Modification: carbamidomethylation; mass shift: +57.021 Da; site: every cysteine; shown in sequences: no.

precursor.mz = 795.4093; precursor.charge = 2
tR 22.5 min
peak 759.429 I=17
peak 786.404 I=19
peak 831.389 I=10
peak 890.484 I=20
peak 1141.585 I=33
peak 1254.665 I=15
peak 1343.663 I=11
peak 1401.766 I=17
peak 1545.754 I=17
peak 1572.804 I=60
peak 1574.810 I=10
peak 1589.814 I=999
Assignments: 759.429 -> y7; 786.404 -> precursor-H2O++; 831.389 -> b7; 890.484 -> y8; 1141.585 -> y10; 1254.665 -> y11; 1589.814 -> precursor
Top hit: STFINHMLGQSVQK
Certainty: highly likely, 90%
Modifications: none; Bonds covered: 4 of 13; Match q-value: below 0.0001

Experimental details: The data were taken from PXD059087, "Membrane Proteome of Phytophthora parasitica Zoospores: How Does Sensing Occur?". The origin of the sample is Phytophthora nicotianae. Sample conditions: material: zoospore flagella membrane fraction; time: zoospore stage; medium: V8 liquid medium, then 2% water agar for 7 days, zoospores released in water; extract: membrane-enriched (Mem-PER), SDS-PAGE gel band in-gel tryptic digest. The sample was digested using trypsin. Measurements were performed with timsTOF Pro as the instrument.